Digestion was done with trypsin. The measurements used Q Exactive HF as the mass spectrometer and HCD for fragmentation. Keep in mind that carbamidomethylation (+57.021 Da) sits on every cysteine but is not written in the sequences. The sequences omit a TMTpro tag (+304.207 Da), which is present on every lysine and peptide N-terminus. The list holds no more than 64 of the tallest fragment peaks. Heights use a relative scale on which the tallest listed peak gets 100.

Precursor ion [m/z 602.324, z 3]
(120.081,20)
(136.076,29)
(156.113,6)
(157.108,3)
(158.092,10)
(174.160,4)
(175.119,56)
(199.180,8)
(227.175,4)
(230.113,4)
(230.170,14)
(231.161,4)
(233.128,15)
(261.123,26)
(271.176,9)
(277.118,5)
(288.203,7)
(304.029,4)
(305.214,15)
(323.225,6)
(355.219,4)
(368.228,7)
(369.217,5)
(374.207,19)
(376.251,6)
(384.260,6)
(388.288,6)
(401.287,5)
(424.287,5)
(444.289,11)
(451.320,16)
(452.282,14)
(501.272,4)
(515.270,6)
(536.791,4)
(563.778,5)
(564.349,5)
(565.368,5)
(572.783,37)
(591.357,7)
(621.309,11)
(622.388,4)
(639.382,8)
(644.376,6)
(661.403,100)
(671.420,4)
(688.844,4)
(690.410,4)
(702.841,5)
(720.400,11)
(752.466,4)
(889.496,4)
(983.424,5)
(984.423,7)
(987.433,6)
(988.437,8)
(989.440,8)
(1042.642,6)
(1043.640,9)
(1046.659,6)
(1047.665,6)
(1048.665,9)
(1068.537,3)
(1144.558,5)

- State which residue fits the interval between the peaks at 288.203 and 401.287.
  The step is 113.084; leucine or isoleucine (L/I) has residue mass 113.084 and matches it.

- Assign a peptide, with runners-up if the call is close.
  #1 RFEYEDPYLIR (confidence 99%)

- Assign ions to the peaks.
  {"175.119": "y1", "288.203": "y2", "401.287": "y3", "564.349": "y4", "661.403": "y5", "1068.537": "y8", "231.161": "b1++", "369.217": "b3++", "515.270": "b5++", "1144.558": "b6", "572.783": "b6++", "621.309": "b7++", "702.841": "b8++", "157.108": "y1-H2O", "158.092": "y1-NH3", "271.176": "y2-NH3", "384.260": "y3-NH3", "644.376": "y5-NH3", "591.357": "b2-NH3", "720.400": "b3-NH3", "563.778": "b6-H2O++", "199.180": "LI-CO internal", "227.175": "LI internal", "233.128": "PY-CO internal", "261.123": "PY internal", "277.118": "FE internal", "374.207": "PYL internal", "120.081": "imm(F)", "136.076": "imm(Y)", "305.214": "tag ion"}

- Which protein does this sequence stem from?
  Cytochrome P450 2D1 (Cyp2d1, P10633), residues 197 to 207 (shared; other genes: 2).